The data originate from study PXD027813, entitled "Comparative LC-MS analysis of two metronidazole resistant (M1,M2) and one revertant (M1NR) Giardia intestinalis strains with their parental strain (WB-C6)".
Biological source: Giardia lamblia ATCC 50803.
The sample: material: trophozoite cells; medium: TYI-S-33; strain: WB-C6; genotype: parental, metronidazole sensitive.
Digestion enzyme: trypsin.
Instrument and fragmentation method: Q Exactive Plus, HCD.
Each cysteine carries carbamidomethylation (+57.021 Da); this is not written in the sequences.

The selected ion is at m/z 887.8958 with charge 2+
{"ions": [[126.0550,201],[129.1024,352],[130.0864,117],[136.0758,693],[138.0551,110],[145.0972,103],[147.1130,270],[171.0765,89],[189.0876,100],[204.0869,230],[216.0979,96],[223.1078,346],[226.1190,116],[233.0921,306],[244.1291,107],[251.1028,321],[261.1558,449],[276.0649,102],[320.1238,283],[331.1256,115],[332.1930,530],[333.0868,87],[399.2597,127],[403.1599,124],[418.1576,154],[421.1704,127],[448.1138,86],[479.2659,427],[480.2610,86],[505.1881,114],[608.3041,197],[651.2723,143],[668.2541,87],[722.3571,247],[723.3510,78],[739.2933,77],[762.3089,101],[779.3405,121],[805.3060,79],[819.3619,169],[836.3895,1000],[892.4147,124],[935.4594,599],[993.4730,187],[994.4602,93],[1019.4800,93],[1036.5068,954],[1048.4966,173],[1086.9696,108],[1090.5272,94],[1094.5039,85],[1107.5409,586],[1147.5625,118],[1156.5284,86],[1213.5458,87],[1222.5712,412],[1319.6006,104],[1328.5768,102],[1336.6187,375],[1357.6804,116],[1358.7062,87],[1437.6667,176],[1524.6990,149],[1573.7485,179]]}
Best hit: YSSTNDATVNNEFANK
Match confidence: almost certain
Other candidates: n/a
Chemical formula: C74H111N21O30 | Calculated monoisotopic mass: 1773.7806 Da | Error: -2.0 ppm | Intensity explained: 72% | Cleavages seen: 13 of 15 | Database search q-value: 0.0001 | Neutral mass: 1773.777 Da
Assigned peaks: 129.10 (y1-H2O+), 130.09 (y1-NH3+), 136.08 (imm(Y)), 147.11 (y1+), 171.08 (internal-ST-H2O), 189.09 (internal-ST), 216.10 (internal-TN), 223.11 (a2+), 233.09 (b2-H2O+), 244.13 (y2-NH3+), 251.10 (b2+), 261.16 (y2+), 320.12 (b3-H2O+), 331.13 (internal-TND), 332.19 (y3+), 418.16 (internal-STND), 421.17 (b4-H2O+), 479.27 (y4+), 608.30 (y5+), 668.25 (b6+), 739.29 (b7+), 819.36 (y7-NH3+), 836.39 (y7+), 935.46 (y8+), 1019.48 (y9-NH3+), 1036.51 (y9+), 1090.53 (y10-NH3+), 1107.54 (y10+), 1222.57 (y11+), 1336.62 (y12+), 1437.67 (y13+), 1524.70 (y14+)